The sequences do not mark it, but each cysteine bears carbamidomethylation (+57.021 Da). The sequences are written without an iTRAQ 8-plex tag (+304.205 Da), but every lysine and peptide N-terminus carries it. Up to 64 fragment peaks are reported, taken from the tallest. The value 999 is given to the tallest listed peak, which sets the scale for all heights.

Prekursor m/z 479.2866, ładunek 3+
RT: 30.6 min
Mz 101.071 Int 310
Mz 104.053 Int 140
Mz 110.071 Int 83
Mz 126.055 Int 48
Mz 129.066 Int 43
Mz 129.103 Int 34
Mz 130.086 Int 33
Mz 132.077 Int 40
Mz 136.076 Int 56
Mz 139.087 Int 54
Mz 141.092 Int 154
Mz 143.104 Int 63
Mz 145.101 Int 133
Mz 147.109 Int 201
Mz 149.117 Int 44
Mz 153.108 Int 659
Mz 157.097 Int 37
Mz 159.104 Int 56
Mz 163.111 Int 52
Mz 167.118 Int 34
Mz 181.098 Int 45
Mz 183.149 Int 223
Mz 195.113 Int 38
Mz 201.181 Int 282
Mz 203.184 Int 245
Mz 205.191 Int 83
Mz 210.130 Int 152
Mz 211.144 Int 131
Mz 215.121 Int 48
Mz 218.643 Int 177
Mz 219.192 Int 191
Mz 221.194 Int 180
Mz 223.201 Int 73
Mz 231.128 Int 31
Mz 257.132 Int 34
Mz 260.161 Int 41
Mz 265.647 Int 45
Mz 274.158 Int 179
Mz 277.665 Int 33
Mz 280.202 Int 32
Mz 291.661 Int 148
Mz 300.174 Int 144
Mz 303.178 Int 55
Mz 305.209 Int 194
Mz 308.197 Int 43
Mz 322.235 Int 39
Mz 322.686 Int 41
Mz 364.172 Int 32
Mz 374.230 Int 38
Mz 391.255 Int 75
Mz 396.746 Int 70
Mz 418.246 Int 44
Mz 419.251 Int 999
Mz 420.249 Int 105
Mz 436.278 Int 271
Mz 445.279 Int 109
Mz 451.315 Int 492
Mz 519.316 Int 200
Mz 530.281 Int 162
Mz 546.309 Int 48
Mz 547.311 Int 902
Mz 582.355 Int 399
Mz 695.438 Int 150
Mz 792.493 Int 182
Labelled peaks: y_1 = 451.315, y_2 = 582.355, y_3 = 695.438, y_4 = 792.493, y_4(2+) = 396.746, y_5(2+) = 445.279, b_1 = 419.251, b_2 = 547.311, b_2-17 = 530.281, a_1 = 391.255, a_2 = 519.316, int. PP-28 = 167.118, int. PL-28 = 183.149, int. PP = 195.113, int. PL = 211.144, int. PPL = 308.197, imm. Q = 101.071, imm. M = 104.053, intact tag = 305.209
Ranked matches: {"NQPPLMK": "firm, 99%"}
Monoisotopic mass: 1434.8478 Da
Error: -6.9 ppm
Explained intensity: 51%
Bond coverage: 6 of 6
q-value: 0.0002
Protein: Actin-related protein 10 (ACTR10, A0A452G3E9)
Precursor neutral mass: 1434.838 Da
Residues the ladder does not order: none

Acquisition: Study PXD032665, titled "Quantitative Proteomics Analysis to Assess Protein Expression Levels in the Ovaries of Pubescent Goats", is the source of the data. The origin of the sample is Capra hircus. Experimental condition: strain: Anhui white goat; material: ovary; itraq mix: prepubertal and pubertal ovaries. Proteins were proteolysed with trypsin. Acquired on Q Exactive HF.